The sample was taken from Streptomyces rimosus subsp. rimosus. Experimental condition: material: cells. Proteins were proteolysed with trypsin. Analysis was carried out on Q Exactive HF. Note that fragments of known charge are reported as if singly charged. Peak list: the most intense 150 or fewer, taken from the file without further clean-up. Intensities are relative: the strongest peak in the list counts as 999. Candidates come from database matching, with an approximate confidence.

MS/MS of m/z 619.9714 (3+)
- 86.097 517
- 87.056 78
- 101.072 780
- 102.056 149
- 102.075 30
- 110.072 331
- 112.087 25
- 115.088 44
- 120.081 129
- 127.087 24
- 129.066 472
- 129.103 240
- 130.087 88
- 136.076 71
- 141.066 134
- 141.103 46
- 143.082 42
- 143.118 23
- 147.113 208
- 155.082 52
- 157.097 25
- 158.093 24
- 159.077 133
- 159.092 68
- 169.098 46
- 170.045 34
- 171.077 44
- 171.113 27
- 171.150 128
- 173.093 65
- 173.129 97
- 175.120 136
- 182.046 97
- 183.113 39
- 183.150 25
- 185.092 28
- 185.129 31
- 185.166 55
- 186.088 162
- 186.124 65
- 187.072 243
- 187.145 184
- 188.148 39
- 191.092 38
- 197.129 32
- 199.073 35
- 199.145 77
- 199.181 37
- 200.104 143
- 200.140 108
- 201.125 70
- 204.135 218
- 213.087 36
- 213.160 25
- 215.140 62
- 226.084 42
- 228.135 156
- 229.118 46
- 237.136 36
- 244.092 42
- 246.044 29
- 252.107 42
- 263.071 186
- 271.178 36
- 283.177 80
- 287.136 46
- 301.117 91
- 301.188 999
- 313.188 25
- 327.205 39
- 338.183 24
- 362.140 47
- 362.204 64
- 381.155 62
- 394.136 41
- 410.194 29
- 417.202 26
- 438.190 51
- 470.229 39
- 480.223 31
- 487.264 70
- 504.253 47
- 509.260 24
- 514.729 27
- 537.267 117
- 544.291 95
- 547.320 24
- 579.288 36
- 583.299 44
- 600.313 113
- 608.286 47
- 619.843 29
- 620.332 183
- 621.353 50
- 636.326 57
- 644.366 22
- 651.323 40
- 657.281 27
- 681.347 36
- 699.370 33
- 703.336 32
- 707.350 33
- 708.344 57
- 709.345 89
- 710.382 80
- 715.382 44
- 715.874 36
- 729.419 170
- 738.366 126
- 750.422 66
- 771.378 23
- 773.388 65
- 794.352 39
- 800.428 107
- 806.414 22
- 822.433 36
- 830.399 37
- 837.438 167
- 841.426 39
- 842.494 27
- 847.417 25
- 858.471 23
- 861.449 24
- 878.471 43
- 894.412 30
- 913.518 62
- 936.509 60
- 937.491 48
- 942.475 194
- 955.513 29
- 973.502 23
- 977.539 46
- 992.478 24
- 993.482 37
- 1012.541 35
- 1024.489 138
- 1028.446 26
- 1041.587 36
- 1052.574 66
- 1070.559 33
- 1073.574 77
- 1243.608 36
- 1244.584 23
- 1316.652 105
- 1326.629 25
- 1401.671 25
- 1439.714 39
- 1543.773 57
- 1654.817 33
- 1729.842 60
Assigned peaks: 147.113 = y(1) +K | 204.135 = y(2) +G | 301.188 = y(3) +P | 487.264 = y(4) +W | 544.291 = y(5) +G | 681.347 = y(6) +H | 738.366 = y(7) +G | 837.438 = y(8) +V | 936.509 = y(9) +V | 1073.574 = y(10) +H | 1316.652 = y(12) +NE | 715.382 = y(13)²⁺ +L | 1543.773 = y(14) +N | 1729.842 = y(16) +GE | 129.066 = b(2) +GA | 186.088 = b(3) +G | 129.103 = y(1)-H2O | 130.087 = y(1)-NH3 | 186.124 = y(2)-H2O | 283.177 = y(3)-H2O | 1654.817 = y(15)-H2O | 101.072 = a(2) | 158.093 = a(3) | 127.087 = internal PG-CO | 155.082 = internal PG | 157.097 = internal VG | 159.077 = internal GE-CO | 171.150 = internal VV-CO | 187.072 = internal GE | 199.145 = internal VV | 200.140 = internal NL-CO | 226.084 = internal EN-H2O | 228.135 = internal NL | 237.136 = internal HV | 244.092 = internal EN | 301.117 = internal GEN | 381.155 = internal NEH | 438.190 = internal GHGW | 480.223 = internal NEHV | 86.097 = imm L/I | 87.056 = imm N | 102.056 = imm E | 110.072 = imm H | 159.092 = imm W | 102.075 = a(2)+i
Best hit: GAGENLNEHVVGHGWPGK (near certain, 99%)
PTMs: none | Molecular formula: C81H120N26O25 | Calculated mass: 1856.8918 Da | Precursor mass error: +0.3 ppm | Share of listed intensity explained: 54% | Bonds covered: 15 of 17 | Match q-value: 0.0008 | Neutral mass: 1856.892 Da | Order taken from the database: G1-A2, N7-E8